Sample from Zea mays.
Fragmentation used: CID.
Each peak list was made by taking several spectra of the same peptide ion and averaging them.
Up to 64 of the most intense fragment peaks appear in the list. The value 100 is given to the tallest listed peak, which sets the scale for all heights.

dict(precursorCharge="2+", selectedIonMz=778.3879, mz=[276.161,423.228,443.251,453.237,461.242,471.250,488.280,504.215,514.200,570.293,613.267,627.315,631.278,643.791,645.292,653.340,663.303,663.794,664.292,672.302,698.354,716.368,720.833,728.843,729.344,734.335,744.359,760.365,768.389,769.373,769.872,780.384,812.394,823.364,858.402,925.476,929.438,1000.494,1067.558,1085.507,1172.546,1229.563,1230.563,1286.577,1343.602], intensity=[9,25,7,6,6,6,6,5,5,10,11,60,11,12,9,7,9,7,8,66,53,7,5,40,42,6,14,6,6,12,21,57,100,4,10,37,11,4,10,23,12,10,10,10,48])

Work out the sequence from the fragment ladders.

The precursor, m/z 778.3879 with charge state 2+, has neutral mass 1554.761 Da.

From the C-terminus, the y series, with water plus one proton (19.018) as its origin:
y2 276.161: +257.143 = a gap (could be E + K, or R + T, in either order)
y3 423.228: +147.067 = F
y4 570.293: +147.065 = F
y5 627.315: +57.022 = G
y6 698.354: +71.039 = A
y7 812.394: +114.040 = N
y8 925.476: +113.082 = L/I
y? 1085.507: +160.031 = a gap (could be C + G, in either order)
y? 1172.546: +87.039 = S
y? 1229.563: +57.017 = G
y? 1286.577: +57.014 = G
y? 1343.602: +57.025 = G
The last y ion falls 212.17 short of MH+, which corresponds to a gap (could be L/I + V, in either order)

b ions read from the N-terminal end; the starting point is a proton (1.007):
b? 471.250: +470.243 = a gap of unknown composition
b? 631.278: +160.028 = a gap (could be C + G, in either order)
b? 744.359: +113.081 = L/I
b? 858.402: +114.043 = N
b? 929.438: +71.036 = A

What the steps support is [212.17 Da]GGGS[160.028 Da]LNAGFF[257.143 Da]; they leave the rest open. Leu and Ile weigh the same, so both are written L.

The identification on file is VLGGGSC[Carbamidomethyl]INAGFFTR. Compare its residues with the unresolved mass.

- VL: calculated 212.152, observed 212.17
- C[Carbamidomethyl]: calculated 160.031, observed 160.028
- TR: calculated 257.149, observed 257.143
Whole peptide: calculated 1554.761 Da, measured 1554.761.

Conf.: 99%
Ion assignments: {"y7": 812.39, "y13 2+": 672.30, "y5": 627.32, "y6": 698.35, "y13": 1343.60, "y14 2+ isotope": 729.34, "y14 2+": 728.84, "y8": 925.48, "y3": 423.23, "y9": 1085.51, "precursor-NH3 2+": 769.87, "b8": 744.36, "y12 2+": 643.79, "precursor-H2O 2+": 769.37, "y10": 1172.55, "b7-H2O": 613.27, "b7": 631.28, "b10": 929.44, "y4": 570.29, "b9": 858.40, "y11 isotope": 1230.56, "y12": 1286.58, "y11": 1229.56, "y2": 276.16, "y13-H2O 2+": 663.30, "y13-NH3 2+ isotope": 664.29, "a8": 716.37, "y13-NH3 2+": 663.79, "a6": 443.25, "b6-H2O": 453.24, "b6": 471.25}